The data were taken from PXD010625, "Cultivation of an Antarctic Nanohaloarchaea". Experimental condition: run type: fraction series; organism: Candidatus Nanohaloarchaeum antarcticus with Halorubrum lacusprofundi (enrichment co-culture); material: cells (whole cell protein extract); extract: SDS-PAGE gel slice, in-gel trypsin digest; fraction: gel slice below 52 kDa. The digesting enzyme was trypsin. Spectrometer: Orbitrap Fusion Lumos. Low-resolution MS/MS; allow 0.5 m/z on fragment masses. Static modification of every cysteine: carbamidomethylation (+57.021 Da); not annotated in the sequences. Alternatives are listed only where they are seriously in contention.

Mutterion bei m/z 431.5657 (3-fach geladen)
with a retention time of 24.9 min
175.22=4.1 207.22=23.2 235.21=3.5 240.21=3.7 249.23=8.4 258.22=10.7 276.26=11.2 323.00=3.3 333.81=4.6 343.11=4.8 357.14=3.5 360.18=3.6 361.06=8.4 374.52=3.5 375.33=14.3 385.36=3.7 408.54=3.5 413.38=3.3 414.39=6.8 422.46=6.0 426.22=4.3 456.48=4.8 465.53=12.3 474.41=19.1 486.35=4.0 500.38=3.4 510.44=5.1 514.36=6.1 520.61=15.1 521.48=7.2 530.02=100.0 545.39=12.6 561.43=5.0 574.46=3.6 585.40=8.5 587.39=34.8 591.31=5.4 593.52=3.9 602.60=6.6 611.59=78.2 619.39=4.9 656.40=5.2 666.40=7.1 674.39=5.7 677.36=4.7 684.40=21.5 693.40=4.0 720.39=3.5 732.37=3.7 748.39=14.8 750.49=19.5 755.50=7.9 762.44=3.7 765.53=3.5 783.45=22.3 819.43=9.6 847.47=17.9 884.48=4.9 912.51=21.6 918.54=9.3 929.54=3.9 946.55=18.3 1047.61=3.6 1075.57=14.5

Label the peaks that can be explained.
a2 207.22, b2 235.21, y2-H2O 258.22, y2 276.26, y3 375.33, y8++ 465.53, y4 474.41, y9++ 530.02, y5 545.39, y10++ 611.59, b5 619.39, y6-H2O 656.40, y6 674.39, b6 748.39, y7-H2O 755.50, b7 819.43, b8 918.54, y8 929.54

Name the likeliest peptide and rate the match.
AYERVEAVVEK
Probability: 0.99
Alternatives: nothing close

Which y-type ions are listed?
y2, y3, y4, y5, y6, y8, y9 and y10.